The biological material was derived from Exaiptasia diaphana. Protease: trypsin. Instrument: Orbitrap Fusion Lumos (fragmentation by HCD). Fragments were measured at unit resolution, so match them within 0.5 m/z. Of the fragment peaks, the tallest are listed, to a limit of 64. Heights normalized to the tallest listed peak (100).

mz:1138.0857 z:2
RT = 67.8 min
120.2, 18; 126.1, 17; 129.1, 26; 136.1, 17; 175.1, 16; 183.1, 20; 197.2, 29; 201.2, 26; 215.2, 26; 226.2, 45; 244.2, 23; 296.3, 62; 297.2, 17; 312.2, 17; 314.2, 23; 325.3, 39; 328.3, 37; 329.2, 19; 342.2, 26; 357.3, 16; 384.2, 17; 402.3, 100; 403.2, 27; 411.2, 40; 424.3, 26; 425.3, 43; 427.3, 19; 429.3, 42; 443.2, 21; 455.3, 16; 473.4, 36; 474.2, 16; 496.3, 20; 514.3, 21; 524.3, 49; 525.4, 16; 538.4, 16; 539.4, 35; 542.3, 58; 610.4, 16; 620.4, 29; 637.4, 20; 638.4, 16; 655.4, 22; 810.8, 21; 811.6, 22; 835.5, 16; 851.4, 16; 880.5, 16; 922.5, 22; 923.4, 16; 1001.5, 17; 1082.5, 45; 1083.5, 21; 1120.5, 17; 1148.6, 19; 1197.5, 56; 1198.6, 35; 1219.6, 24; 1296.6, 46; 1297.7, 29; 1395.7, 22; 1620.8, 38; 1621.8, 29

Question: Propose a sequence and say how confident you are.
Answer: ITVLDLPQVVDC[Carbamidomethyl]SSQFAPSAK 99%

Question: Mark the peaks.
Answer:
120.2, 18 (imm. F); 126.1, 17 (unknown); 129.1, 26 (y1-18); 136.1, 17 (unknown); 175.1, 16 (unknown); 183.1, 20 (unknown); 197.2, 29 (b2-18); 201.2, 26 (y2-17); 215.2, 26 (b2); 226.2, 45 (unknown); 244.2, 23 (unknown); 296.3, 62 (b3-18); 297.2, 17 (unknown); 312.2, 17 (unknown); 314.2, 23 (b3); 325.3, 39 (unknown); 328.3, 37 (unknown); 329.2, 19 (unknown); 342.2, 26 (unknown); 357.3, 16 (unknown); 384.2, 17 (y4-18); 402.3, 100 (y4); 403.2, 27 (y4 13C); 411.2, 40 (unknown); 424.3, 26 (unknown); 425.3, 43 (unknown); 427.3, 19 (b4); 429.3, 42 (unknown); 443.2, 21 (unknown); 455.3, 16 (y5-18); 473.4, 36 (y5); 474.2, 16 (unknown); 496.3, 20 (unknown); 514.3, 21 (a5); 524.3, 49 (b5-18); 525.4, 16 (b5-18 13C); 538.4, 16 (unknown); 539.4, 35 (unknown); 542.3, 58 (b5); 610.4, 16 (unknown); 620.4, 29 (y6); 637.4, 20 (b6-18); 638.4, 16 (unknown); 655.4, 22 (b6); 810.8, 21 (unknown); 811.6, 22 (unknown); 835.5, 16 (y8); 851.4, 16 (unknown); 880.5, 16 (b8); 922.5, 22 (y9); 923.4, 16 (y9 13C); 1001.5, 17 (unknown); 1082.5, 45 (y10); 1083.5, 21 (y10 13C); 1120.5, 17 (unknown); 1148.6, 19 (unknown); 1197.5, 56 (y11); 1198.6, 35 (y11 13C); 1219.6, 24 (unknown); 1296.6, 46 (y12); 1297.7, 29 (y12 13C); 1395.7, 22 (y13); 1620.8, 38 (y15); 1621.8, 29 (y15 13C)

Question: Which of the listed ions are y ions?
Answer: y4, y5, y6, y8, y9, y10, y11, y12, y13 and y15.